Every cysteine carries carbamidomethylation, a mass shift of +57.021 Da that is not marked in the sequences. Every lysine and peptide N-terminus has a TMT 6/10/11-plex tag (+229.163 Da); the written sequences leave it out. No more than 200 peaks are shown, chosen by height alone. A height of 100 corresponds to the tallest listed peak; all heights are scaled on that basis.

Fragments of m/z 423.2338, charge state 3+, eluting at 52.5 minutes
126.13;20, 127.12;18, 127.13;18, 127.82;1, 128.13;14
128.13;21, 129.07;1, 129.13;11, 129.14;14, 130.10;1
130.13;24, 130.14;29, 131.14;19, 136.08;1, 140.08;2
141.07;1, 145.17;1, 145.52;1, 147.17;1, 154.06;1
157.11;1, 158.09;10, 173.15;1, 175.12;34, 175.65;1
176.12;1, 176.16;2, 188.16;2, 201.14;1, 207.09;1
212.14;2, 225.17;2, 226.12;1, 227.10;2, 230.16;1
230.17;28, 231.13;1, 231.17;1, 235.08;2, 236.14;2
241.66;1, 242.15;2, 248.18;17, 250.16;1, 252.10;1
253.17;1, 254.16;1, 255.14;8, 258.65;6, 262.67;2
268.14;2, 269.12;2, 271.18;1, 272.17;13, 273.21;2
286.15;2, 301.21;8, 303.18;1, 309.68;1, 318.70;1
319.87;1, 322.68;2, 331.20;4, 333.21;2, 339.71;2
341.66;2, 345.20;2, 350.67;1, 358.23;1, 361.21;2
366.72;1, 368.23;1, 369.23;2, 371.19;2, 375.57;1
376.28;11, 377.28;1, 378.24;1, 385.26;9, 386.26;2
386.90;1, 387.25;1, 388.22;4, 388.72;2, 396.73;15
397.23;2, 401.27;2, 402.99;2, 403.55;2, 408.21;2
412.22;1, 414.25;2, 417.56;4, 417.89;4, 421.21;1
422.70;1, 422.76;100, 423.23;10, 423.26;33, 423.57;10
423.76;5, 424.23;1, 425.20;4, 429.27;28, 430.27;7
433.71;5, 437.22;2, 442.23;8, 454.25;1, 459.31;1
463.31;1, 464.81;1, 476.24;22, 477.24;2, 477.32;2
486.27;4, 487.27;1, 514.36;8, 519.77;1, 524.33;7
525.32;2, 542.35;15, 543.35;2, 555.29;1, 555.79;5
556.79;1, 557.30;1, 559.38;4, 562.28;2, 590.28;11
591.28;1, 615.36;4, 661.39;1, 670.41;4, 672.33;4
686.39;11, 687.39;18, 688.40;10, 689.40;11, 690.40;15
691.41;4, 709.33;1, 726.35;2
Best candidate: MDNHRIPR
Estimated probability: 99%
Modifications: only the fixed ones; Calculated monoisotopic mass: 1266.6818 Da; Precursor error: -1.8 ppm; Matched intensity: 49%; Species: Homo sapiens; Measured neutral mass: 1266.680 Da; Stretches of unproven order: none
Assigned peaks: [(126.13, "tag reporter"), (127.12, "tag reporter"), (127.13, "tag reporter"), (128.13, "tag reporter"), (128.13, "tag reporter"), (129.13, "tag reporter"), (129.14, "tag reporter"), (130.13, "tag reporter"), (130.14, "tag reporter"), (131.14, "tag reporter"), (157.11, "y1-H2O"), (158.09, "y1-NH3"), (175.12, "y1"), (176.12, "y1 isotope"), (230.17, "whole tag"), (231.17, "whole tag isotope"), (254.16, "y2-H2O"), (255.14, "y2-NH3"), (262.67, "y4-NH3++"), (271.18, "y4++"), (272.17, "y2"), (331.20, "y5-NH3++"), (333.21, "a1"), (339.71, "y5++"), (361.21, "b1"), (368.23, "y3-NH3"), (385.26, "y3"), (386.26, "y3 isotope"), (388.22, "y6-NH3++"), (388.72, "y6-NH3++ isotope"), (396.73, "y6++"), (397.23, "y6++ isotope"), (408.21, "NHR internal"), (417.56, "p-NH3+++"), (417.89, "p-NH3+++ isotope"), (423.23, "p+++"), (423.57, "p+++ isotope"), (433.71, "b5-NH3++"), (442.23, "b5++"), (454.25, "y7++"), (476.24, "b2"), (477.24, "b2 isotope"), (524.33, "y4-NH3"), (562.28, "a3"), (590.28, "b3"), (661.39, "y5-NH3"), (709.33, "b4-H2O")]

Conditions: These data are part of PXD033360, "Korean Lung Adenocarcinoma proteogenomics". The sample was sourced from Homo sapiens. Sample conditions: material: lung tissue; clinical group: never-smoker lung adenocarcinoma without EGFR or ALK alteration; extract: tryptic peptides, high-pH reversed-phase fraction, global proteome; fraction: 12. The protease used was trypsin. Fragment spectra were generated by HCD and measured on Q Exactive.